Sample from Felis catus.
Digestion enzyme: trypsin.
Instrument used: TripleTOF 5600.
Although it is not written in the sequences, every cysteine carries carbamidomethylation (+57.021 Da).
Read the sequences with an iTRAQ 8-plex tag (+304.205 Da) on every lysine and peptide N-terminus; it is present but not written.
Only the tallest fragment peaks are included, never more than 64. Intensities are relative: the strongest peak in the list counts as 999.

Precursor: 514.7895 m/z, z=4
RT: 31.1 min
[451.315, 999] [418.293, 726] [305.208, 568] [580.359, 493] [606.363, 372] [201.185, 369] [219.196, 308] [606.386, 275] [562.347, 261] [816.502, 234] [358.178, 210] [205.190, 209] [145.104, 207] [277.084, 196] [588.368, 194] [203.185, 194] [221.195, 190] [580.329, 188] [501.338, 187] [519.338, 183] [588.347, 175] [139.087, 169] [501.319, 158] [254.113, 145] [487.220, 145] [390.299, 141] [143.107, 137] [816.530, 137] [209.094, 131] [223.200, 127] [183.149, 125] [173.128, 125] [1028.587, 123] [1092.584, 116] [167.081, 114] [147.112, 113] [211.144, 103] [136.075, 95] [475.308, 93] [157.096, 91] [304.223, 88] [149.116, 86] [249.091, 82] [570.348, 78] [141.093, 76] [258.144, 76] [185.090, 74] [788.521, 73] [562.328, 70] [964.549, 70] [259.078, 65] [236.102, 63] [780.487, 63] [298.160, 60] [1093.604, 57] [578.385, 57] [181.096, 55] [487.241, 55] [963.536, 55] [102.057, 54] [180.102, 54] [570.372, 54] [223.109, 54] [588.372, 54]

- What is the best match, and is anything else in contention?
  1. ITSPLM[Oxidation]EPSSIEK (0.99)

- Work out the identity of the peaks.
  451.315 [y1], 418.293 [b1], 305.208 [cleaved tag], 580.359 [y2], 606.386 [b3], 562.347 [y2-H2O], 816.502 [b5], 358.178 [internal PLM[Oxidation]], 588.368 [b3-H2O], 501.338 [b2-H2O], 519.338 [b2], 487.220 [internal PLM[Oxidation]E], 390.299 [a1], 1028.587 [b7-CH4SO], 1092.584 [b7], 964.549 [y6], 780.487 [y4], 1093.604 [y7], 578.385 [a3], 963.536 [b6]

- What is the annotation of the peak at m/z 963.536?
  You are looking at b6 at m/z 963.536, which corresponds to the first 6 residues (ITSPLM), charge 1+.

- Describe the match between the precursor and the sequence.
  The theoretical m/z is 514.7919, which gives an error of -4.6 ppm.

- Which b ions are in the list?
  b1, b2, b3, b5, b6 and b7.